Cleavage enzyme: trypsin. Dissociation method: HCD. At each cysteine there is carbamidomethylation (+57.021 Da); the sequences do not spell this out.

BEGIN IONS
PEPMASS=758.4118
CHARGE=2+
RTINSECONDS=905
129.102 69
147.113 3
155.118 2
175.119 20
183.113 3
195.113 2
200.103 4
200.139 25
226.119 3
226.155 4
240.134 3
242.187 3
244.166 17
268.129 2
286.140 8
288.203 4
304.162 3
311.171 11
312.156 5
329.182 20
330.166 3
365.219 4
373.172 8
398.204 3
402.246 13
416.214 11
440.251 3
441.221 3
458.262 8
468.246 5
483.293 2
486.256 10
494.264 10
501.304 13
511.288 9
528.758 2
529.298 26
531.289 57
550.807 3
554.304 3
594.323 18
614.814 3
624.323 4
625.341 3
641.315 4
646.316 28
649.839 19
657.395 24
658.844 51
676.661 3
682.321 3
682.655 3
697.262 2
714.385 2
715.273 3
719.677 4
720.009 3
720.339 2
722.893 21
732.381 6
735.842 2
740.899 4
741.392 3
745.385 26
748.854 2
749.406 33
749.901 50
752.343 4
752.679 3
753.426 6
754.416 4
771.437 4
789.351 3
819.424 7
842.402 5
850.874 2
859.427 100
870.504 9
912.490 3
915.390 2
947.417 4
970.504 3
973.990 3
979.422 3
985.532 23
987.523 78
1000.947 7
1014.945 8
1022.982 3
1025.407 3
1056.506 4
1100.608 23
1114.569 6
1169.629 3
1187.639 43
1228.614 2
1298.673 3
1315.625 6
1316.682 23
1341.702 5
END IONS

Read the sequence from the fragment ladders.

The precursor has m/z 758.4118 and charge 2+, which gives a neutral mass of 1514.809 Da.

y ladder, read from the C-terminal end, beginning with water plus a proton (19.018):
y1 175.119: +156.101 = R
y2 288.203: +113.084 = L/I
y3 402.246: +114.043 = N
y4 531.289: +129.043 = E
y5 646.316: +115.027 = D
y6 745.385: +99.069 = V
y7 859.427: +114.042 = N
y8 987.523: +128.096 = K
y9 1100.608: +113.085 = L/I
y10 1187.639: +87.031 = S
y11 1316.682: +129.043 = E
From the final y ion to the whole peptide (MH+): 199.13 = a gap that fits A + K (order open)

b series, reading in from the N-terminus, initial value a proton (1.007):
b2 200.139: +199.132 = a gap that fits A + K (order open)
b3 329.182: +129.043 = E
b4 416.214: +87.032 = S
b5 529.298: +113.084 = L/I
b6 657.395: +128.097 = K
b7 771.437: +114.042 = N
b8 870.504: +99.067 = V
b9 985.532: +115.028 = D
b10 1114.569: +129.037 = E
b11 1228.614: +114.045 = N
b12 1341.702: +113.088 = L/I
Remainder from the last b ion to MH+ minus water: 156.10 = R

That gives (199.132 Da)ESLKNVDENLR; these steps do not settle the rest. L = Leu or Ile.

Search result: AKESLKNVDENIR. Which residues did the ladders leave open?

AK accounts for the 199.132 gap (calc. 199.132).
Total: 1514.805 Da calculated, 1514.809 Da from the precursor.

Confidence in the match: 99%
Annotation:
175.119 → y1
183.113 → b2-NH3
200.139 → b2
242.187 → internal LK
288.203 → y2
311.171 → b3-H2O
312.156 → b3-NH3
329.182 → b3
330.166 → internal ESL
398.204 → b4-H2O
402.246 → y3
416.214 → b4
458.262 → internal KESL
494.264 → y8(2+)
501.304 → a5
511.288 → b5-H2O
529.298 → b5
531.289 → y4
550.807 → y9(2+)
594.323 → y10(2+)
614.814 → b11(2+)
646.316 → y5
649.839 → y11-H2O(2+)
657.395 → b6
658.844 → y11(2+)
714.385 → y12-NH3(2+)
722.893 → y12(2+)
745.385 → y6
749.406 → prec-H2O(2+)
749.901 → prec-NH3(2+)
753.426 → b7-H2O
754.416 → b7-NH3
771.437 → b7
842.402 → y7-NH3
859.427 → y7
870.504 → b8
970.504 → y8-NH3
985.532 → b9
987.523 → y8
1100.608 → y9
1114.569 → b10
1169.629 → y10-H2O
1187.639 → y10
1228.614 → b11
1298.673 → y11-H2O
1316.682 → y11
1341.702 → b12